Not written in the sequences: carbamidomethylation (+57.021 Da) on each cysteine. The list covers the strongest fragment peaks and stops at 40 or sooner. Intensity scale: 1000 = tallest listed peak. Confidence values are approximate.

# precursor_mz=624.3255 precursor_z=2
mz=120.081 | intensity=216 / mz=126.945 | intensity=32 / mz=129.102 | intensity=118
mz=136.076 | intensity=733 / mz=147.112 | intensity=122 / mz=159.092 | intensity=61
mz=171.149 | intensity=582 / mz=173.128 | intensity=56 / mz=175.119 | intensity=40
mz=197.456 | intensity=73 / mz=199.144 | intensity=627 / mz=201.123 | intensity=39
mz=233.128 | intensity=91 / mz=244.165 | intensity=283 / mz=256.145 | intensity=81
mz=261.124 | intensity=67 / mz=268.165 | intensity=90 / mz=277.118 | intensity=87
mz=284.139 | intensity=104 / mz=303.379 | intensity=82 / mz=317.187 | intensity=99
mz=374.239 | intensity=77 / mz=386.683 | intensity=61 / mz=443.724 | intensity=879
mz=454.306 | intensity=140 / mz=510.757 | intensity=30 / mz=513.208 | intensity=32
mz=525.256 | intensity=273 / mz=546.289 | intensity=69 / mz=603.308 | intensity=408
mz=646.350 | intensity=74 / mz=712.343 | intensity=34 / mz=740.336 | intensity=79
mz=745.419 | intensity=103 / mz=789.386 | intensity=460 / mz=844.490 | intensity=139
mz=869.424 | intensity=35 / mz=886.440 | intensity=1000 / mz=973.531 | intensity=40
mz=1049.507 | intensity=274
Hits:
* VVYPWGGDNIK [secure, 99%]
Modifications: none | Mass error: +1.5 ppm | Share of listed intensity explained: 78% | Backbone bonds with an ion: 7 of 10 | Stretches of unproven order: G7-D8, N9-I10
Interpreted peaks: 129.102 -> y1-H2O | 136.076 -> immonium Y | 147.112 -> y1 | 159.092 -> immonium W | 171.149 -> a2 | 199.144 -> b2 | 233.128 -> internal YP-CO | 256.145 -> internal PW-CO | 261.124 -> internal YP | 284.139 -> internal PW | 374.239 -> y3 | 386.683 -> y7-NH3^2 | 443.724 -> y8^2 | 513.208 -> internal PWGGD | 525.256 -> y9^2 | 546.289 -> y5 | 603.308 -> y6 | 789.386 -> y7 | 886.440 -> y8 | 1049.507 -> y9

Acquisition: The digestion used trypsin. Ions fragmented via HCD.